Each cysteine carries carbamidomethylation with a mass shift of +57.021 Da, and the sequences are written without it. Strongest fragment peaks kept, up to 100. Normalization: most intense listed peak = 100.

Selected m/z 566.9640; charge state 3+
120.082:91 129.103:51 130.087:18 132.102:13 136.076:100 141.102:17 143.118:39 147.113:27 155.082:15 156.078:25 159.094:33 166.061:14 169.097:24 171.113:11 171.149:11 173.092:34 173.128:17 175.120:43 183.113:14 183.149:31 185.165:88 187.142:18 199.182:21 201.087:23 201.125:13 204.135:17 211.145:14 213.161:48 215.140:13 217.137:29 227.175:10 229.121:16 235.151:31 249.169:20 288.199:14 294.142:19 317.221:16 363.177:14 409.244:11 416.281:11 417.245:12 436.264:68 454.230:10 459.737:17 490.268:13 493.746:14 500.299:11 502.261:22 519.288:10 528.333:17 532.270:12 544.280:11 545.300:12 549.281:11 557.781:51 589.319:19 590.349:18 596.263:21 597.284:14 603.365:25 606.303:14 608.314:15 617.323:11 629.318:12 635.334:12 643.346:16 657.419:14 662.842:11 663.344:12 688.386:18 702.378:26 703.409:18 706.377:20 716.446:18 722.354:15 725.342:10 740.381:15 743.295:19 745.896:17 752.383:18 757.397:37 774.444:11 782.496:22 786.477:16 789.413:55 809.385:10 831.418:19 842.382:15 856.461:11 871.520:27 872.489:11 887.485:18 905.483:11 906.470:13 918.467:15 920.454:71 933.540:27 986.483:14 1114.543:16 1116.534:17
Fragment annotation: 132.102 is y1, 136.076 is Y immonium, 159.094 is W immonium, 229.121 is y2-NH3, 493.746 is b7++, 549.281 is b4-NH3, 557.781 is b8++, 606.303 is b9++, 662.842 is b10++, 663.344 is b10++ M+1, 752.383 is b5, 831.418 is b6-H2O, 986.483 is b7, 1114.543 is b8, 1116.534 is y9-NH3
Proposed peptide: K(me)YPYWPHQPIENL, low, 45%; or anything else, low, 55%

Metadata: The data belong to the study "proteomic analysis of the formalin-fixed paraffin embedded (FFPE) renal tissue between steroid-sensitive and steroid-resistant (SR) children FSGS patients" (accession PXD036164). The sample was obtained from Homo sapiens. Sample details: material: kidney biopsy, formalin-fixed paraffin-embedded; clinical group: focal segmental glomerulosclerosis (children). For digestion, trypsin was used. Instrument: Q Exactive HF; fragmentation: HCD.